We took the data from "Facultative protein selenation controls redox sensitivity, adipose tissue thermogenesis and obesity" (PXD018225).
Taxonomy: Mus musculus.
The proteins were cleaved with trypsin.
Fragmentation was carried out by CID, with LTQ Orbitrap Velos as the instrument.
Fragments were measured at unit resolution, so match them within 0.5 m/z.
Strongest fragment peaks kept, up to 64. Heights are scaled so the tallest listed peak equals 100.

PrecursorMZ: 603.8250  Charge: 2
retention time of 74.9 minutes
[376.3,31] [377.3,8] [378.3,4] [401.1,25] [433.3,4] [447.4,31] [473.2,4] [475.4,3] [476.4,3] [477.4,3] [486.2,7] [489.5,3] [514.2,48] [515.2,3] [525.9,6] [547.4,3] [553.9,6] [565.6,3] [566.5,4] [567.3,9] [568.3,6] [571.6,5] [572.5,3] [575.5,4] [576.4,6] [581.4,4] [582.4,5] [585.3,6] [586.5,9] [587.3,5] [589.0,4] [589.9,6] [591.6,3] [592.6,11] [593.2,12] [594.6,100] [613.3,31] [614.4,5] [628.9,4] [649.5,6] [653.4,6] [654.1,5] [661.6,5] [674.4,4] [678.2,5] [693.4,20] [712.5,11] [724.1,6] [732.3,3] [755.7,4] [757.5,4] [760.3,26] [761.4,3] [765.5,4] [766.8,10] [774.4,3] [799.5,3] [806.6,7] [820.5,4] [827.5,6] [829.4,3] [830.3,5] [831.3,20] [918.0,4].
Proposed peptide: C[+125.0477]GDLVFAK[+229.1629], probability 99%
PTMs: N-ethylmaleimide on C1 and a TMT 6/10/11-plex tag on K8; Molecular formula: C52[13C]4H88N11[15N]O15S; Mass error: +3.1 ppm; Backbone bonds with an ion: 5 of 7; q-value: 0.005; Taxon: Mus musculus; Measured neutral mass: 1205.635 Da
Peak annotations: y1 (376.3), y2 (447.4), y4 (693.4), y5 (806.6), b3 (401.1), b4 (514.2), b5 (613.3), b6 (760.3), b7 (831.3), y3-18 (576.4), y1+i (377.3), b4+i (515.2), b5+i (614.4), b6+i (761.4)